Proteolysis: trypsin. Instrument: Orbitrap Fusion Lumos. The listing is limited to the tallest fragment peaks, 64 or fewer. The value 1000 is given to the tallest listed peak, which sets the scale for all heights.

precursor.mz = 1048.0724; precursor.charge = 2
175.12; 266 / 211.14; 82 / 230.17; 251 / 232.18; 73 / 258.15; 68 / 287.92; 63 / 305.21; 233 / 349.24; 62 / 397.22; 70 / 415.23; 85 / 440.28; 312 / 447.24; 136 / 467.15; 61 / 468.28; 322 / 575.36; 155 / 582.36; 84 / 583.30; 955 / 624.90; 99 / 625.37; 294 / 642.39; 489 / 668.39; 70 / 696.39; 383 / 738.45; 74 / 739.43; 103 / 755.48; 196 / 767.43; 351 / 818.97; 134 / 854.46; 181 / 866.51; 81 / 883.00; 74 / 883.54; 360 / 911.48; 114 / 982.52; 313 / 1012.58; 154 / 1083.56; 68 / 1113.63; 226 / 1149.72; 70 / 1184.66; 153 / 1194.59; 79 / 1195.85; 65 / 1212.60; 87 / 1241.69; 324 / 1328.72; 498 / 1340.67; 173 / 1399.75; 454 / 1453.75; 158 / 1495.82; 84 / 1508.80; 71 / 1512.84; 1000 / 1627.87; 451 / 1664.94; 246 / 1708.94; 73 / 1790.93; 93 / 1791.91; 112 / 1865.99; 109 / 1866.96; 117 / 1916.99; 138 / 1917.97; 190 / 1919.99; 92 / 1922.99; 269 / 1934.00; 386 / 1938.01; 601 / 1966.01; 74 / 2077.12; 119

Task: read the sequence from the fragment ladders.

In neutral form, the 2+ precursor at m/z 1048.0724 has a mass of 2094.130 Da.

In the y series, reading runs from the C-terminus and begins at water plus a proton (19.018):
y1 175.12: +156.10 = R
y? 642.39: +467.27 = a stretch that the mass alone does not identify
y? 755.48: +113.09 = L/I
y? 883.54: +128.06 = Q
y? 1012.58: +129.04 = E
y? 1113.63: +101.05 = T
y? 1184.66: +71.03 = A
y? 1241.69: +57.03 = G
y? 1328.72: +87.03 = S
y? 1399.75: +71.03 = A
y? 1512.84: +113.09 = L/I
y? 1627.87: +115.03 = D
What is left from the last y ion to MH+: 467.27 = Y with the terminal +304.21

Take a proton (1.007) as the start and read the b series from the N-terminus:
b1 468.28: +467.27 = Y with the terminal +304.21
b2 583.30: +115.02 = D
b3 696.39: +113.09 = L/I
b4 767.43: +71.04 = A
b5 854.46: +87.03 = S
b6 911.48: +57.02 = G
b7 982.52: +71.04 = A
b8 1083.56: +101.04 = T
b9 1212.60: +129.04 = E
b10 1340.67: +128.07 = Q
b11 1453.75: +113.08 = L/I

From these steps alone: [+304.2071]-YDLASGATEQL[467.27 Da]R. Each L may be isoleucine.

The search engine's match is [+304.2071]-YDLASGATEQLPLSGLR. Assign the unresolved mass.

- PLSGL: calculated 467.274, observed 467.27
The whole peptide comes to 2094.128 Da, against 2094.130 measured.

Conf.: 0.99
Labelled peaks:
175.12,y1
211.14,internal LP
258.15,internal LSG
305.21,cleaved tag
415.23,y4-NH3
440.28,a1
468.28,b1
583.30,b2
625.37,y6-NH3
642.39,y6
668.39,a3
696.39,b3
738.45,y7-NH3
739.43,a4
755.48,y7
767.43,b4
854.46,b5
866.51,y8-NH3
883.54,y8
911.48,b6
982.52,b7
1012.58,y9
1083.56,b8
1113.63,y10
1184.66,y11
1194.59,b9-H2O
1212.60,b9
1241.69,y12
1328.72,y13
1340.67,b10
1399.75,y14
1453.75,b11
1495.82,y15-NH3
1512.84,y15
1627.87,y16